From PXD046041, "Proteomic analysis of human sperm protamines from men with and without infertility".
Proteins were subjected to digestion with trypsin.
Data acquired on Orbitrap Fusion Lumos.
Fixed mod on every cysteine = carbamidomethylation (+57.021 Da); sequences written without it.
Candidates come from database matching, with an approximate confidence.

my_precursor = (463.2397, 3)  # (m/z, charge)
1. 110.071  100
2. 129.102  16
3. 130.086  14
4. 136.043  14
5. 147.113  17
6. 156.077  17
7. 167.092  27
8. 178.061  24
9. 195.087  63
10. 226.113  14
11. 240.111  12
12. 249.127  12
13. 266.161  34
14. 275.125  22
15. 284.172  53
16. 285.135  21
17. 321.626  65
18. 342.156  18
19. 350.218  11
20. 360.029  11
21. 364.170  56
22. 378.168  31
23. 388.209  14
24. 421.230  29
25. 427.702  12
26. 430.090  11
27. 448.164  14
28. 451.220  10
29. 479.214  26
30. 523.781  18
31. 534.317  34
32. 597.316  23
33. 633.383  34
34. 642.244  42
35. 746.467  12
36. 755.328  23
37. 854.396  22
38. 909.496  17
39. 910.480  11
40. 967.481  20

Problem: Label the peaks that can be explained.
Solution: 147.11 is y1, 284.17 is y2, 421.23 is y3, 534.32 is y4, 633.38 is y5, 746.47 is y6, 909.50 is y7, 523.78 is y8++, 597.32 is y9++, 195.09 is b2, 342.16 is b3, 479.21 is b4, 240.11 is b4++, 642.24 is b5, 321.63 is b5++, 755.33 is b6, 378.17 is b6++, 854.40 is b7, 427.70 is b7++, 967.48 is b8, 129.10 is y1-H2O, 130.09 is y1-NH3, 266.16 is y2-H2O, 167.09 is a2, 451.22 is a4, 275.13 is int HH, 285.14 is int HF, 350.22 is int VIH, 388.21 is int IHH, 448.16 is int FHM[+31.9898], 110.07 is Imm-H

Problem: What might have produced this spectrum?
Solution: GHFHM[+31.9898]IVIHHK - 0.90

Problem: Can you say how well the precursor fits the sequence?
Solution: The error is -0.5 ppm, given a calculated m/z of 463.2399.